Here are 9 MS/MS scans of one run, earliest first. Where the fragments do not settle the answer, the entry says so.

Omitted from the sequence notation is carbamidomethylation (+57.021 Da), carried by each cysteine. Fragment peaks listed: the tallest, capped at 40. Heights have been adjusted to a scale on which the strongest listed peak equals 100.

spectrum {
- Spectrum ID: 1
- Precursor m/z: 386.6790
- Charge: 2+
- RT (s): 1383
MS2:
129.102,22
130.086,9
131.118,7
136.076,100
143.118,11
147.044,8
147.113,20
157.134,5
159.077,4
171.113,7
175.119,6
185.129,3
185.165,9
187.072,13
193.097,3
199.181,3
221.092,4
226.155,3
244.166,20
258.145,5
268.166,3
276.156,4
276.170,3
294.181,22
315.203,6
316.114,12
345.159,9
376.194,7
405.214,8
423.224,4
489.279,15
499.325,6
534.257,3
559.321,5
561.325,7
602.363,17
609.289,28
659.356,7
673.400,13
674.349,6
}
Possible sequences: unidentified

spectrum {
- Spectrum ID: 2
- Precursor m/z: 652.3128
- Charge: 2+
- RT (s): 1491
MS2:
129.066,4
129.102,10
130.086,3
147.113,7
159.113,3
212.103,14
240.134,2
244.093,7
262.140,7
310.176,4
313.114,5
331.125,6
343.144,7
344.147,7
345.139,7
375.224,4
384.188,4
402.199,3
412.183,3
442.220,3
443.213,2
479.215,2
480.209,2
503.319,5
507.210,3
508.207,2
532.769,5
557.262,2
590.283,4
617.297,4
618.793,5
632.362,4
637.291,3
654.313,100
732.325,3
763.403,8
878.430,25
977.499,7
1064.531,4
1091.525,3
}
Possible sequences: not identified

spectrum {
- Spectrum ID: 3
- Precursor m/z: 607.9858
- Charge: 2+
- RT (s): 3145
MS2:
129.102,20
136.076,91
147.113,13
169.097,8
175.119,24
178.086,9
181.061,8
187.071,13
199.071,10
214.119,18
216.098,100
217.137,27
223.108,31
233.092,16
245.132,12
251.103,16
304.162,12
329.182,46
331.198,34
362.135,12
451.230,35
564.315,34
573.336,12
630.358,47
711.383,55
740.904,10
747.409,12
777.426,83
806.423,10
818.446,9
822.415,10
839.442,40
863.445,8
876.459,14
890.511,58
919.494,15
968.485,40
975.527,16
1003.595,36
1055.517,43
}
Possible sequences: no peptide assigned

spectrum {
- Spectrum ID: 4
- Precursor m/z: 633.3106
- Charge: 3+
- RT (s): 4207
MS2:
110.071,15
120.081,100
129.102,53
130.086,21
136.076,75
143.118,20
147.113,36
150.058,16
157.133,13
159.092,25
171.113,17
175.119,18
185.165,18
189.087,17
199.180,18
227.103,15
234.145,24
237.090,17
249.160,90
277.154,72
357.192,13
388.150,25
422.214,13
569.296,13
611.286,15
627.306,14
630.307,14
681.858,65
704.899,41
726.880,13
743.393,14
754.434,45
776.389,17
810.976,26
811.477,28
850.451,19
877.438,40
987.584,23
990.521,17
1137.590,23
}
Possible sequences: unknown

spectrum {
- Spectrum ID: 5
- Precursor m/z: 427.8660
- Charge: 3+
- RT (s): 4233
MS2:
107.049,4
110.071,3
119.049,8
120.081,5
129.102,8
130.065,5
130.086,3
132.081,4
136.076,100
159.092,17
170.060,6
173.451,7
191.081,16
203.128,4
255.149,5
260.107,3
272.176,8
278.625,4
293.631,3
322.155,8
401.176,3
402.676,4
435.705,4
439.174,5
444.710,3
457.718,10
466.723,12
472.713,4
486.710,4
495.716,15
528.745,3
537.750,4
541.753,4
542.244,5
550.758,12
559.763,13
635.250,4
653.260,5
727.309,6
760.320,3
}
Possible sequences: unidentified

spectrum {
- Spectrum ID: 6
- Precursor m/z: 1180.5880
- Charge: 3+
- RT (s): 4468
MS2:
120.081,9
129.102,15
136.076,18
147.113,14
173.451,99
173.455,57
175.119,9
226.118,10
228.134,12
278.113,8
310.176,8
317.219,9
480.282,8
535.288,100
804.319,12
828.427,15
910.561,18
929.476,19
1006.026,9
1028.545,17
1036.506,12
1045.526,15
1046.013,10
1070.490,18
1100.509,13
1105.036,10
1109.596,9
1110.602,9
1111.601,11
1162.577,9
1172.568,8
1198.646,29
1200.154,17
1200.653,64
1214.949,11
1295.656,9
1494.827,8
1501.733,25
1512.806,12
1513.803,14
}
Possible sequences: unknown

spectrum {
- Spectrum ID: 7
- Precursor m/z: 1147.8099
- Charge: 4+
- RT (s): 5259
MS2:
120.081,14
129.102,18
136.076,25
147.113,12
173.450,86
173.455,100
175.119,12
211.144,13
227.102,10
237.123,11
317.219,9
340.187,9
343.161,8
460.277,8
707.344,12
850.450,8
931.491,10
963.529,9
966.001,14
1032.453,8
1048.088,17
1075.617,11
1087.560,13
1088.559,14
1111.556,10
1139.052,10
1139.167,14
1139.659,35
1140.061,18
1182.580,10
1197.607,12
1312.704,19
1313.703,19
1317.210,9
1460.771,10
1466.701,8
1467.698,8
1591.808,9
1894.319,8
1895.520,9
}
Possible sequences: unidentified

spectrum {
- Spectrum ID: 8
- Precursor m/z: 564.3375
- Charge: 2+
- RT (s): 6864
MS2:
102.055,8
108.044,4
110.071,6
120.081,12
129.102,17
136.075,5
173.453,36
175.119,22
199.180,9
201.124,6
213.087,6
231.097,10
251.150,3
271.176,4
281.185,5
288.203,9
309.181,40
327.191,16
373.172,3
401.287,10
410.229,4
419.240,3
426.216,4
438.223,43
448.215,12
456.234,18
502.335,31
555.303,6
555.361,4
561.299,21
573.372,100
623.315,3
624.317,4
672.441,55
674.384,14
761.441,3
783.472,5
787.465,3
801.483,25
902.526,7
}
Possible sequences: no peptide assigned
Some peaks fit a peptide that may have been co-isolated: KEDIHIDLKENQLIISGER [z=4] - y1 175.119, b3 373.172, y4 448.215, y5 561.299, b5 623.315, y6 674.384, y7 787.465

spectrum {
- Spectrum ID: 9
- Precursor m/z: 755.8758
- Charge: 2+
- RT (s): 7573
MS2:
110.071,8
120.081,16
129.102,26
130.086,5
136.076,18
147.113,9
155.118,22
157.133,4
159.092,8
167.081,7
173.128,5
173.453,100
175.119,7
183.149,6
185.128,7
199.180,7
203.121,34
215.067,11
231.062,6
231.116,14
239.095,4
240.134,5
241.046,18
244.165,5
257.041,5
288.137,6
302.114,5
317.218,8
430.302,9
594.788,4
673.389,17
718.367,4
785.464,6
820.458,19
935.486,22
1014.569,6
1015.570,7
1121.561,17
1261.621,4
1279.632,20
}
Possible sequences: no peptide assigned
Some peaks fit a peptide that may have been co-isolated: VMGTWDFGADLGLK [z=2] - y1 147.113, b2 231.116, b3 288.137, y3 317.218, y4 430.302, y7 673.389, y8 820.458, y9 935.486, y10 1121.561, y12 1279.632

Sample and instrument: Species listed for the study: Sulfurospirillum multivorans and Sulfurospirillum cavolei NBRC 109482. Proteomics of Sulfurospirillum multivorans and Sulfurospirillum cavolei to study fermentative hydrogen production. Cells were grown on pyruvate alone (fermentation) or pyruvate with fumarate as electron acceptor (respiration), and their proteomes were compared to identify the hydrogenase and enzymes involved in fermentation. Conditions of this sample: material: cells; extract: crude extract, short SDS gel cleanup. Digestion was done with trypsin. Instrument: Orbitrap Fusion (fragmentation by HCD).